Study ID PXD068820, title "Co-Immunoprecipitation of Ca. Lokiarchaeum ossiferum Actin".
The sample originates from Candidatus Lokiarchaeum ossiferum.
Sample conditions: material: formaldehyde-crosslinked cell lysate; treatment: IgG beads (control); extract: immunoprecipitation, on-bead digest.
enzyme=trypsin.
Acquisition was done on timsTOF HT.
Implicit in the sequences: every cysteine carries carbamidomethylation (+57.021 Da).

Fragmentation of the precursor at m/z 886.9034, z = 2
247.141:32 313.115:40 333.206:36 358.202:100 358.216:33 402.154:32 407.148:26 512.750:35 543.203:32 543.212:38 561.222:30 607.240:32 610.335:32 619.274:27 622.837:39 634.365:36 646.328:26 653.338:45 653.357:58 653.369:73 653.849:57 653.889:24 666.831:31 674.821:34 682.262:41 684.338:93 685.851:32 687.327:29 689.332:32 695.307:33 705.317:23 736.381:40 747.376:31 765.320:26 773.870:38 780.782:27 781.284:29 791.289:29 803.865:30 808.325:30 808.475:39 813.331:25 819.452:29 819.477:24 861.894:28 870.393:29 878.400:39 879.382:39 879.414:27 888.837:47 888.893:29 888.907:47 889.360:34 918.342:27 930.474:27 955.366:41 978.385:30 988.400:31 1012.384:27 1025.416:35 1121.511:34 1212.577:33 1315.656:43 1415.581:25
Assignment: DNTETYTEANYLPNK (0.90)
Calculated mass: 1771.7901 Da | Precursor mass error: +1.2 ppm | Intensity explained: 19% | Backbone bonds with an ion: 5 of 14 | Protein match: dolichyl-phosphooligosaccharide-protein glycotransferase (NEF87_003538, A0ABY6HV96) | Residues: 1199-1213 | Taxon: Candidatus Lokiarchaeum | Measured neutral mass: 1771.792 Da
Fragment assignments: [(358.202, "y3 +PNK"), (634.365, "y5 +YL"), (819.452, "y7 +AN"), (1212.577, "y10 +YTE"), (561.222, "b5"), (1025.416, "b9"), (1415.581, "b12 +NYL"), (930.474, "y8-H2O"), (313.115, "b3-H2O"), (543.203, "b5-H2O"), (878.400, "prec-NH3^2")]